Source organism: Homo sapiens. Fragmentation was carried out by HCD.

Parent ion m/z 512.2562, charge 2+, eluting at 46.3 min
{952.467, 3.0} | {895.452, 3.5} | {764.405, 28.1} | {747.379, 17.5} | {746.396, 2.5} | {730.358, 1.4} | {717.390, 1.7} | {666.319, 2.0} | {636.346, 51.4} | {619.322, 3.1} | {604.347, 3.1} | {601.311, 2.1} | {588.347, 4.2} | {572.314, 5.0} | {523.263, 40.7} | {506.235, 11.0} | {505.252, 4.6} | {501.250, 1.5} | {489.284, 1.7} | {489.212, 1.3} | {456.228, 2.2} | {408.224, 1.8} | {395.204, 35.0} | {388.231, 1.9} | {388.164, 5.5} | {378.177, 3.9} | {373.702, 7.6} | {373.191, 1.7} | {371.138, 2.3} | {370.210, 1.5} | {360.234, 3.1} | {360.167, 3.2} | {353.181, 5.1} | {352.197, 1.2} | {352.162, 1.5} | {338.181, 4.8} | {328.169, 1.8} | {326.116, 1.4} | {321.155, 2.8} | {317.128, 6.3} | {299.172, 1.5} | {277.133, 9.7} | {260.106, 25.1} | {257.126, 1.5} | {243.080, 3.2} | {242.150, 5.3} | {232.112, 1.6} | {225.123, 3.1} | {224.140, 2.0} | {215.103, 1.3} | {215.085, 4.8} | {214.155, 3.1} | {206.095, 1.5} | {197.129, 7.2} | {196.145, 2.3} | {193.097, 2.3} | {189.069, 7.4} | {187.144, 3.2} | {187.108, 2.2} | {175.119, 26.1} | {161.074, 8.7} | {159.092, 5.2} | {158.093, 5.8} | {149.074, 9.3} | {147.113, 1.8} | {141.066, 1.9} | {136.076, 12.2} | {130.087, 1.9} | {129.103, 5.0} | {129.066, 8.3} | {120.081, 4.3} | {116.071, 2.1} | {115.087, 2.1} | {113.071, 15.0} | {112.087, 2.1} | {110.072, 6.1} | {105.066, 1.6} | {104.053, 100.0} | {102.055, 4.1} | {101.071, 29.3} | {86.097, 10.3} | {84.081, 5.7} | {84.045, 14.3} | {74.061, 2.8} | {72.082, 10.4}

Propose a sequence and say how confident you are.
AGMQLQGYR (confidence 99%)

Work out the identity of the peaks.
y1 175.119; y2 338.181; y3 395.204; y4 523.263; y5 636.346; y6 764.405; y7 895.452; y8 952.467; b2 129.066; b3 260.106; b4 388.164; b5 501.250; y1-NH3 158.093; y2-NH3 321.155; y3-NH3 378.177; y4-H2O 505.252; y4-NH3 506.235; y5-NH3 619.322; y6-NH3 747.379; b4-NH3 371.138; a2 101.071; a3 232.112; int. GM-CO 161.074; int. GM 189.069; int. QL-CO 214.155; int. QL 242.150; int. LQG 299.172; int. GMQ 317.128; int. QLQ 370.210; int. MQL 373.191; imm Q-NH3 84.045; imm L/I 86.097; imm M 104.053; imm R-NH3 112.087; imm Y 136.076

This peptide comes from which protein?
Aspartate aminotransferase, mitochondrial (GOT2, P00505), residues 172 to 180.

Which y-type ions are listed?
y1, y2, y3, y4, y5, y6, y7 and y8.

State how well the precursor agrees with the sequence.
Compared with the calculated m/z (512.2557), the error amounts to +1.1 ppm.